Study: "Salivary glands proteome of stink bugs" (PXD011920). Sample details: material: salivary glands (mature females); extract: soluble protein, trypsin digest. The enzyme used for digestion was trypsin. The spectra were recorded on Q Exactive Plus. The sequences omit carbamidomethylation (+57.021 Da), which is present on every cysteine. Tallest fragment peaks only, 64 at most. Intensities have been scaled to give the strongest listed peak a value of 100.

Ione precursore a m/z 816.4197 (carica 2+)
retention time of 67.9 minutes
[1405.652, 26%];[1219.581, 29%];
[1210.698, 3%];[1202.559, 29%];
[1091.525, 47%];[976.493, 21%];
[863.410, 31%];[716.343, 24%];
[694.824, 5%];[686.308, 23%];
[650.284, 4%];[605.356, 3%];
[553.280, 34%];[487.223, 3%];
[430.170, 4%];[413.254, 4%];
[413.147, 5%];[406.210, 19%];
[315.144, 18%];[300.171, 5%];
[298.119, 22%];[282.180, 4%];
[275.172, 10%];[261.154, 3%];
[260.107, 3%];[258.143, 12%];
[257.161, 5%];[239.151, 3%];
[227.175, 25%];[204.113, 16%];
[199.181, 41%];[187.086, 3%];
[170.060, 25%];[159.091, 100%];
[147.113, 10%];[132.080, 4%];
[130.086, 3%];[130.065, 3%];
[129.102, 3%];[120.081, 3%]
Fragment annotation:
imm F	120.081
y1-H2O	129.102
y1-NH3	130.086
y1	147.113
imm W	159.091
a2	199.181
b2	227.175
y2-H2O	257.161
y2-NH3	258.143
int. MQ	260.107
y2	275.172
int. LW	300.171
int. WQ	315.144
y3	406.210
b3	413.254
int. WQD	430.170
y4	553.280
y10-NH3^2	694.824
y5	716.343
y6	863.410
y7	976.493
y8	1091.525
y9-NH3	1202.559
y9	1219.581
y10	1405.652
Call: LLWQDLFYFMQK
Reliability: 99%
Chemical formula: C81H114N16O18S
Intensity explained: 81%
Bonds covered: 10 of 11
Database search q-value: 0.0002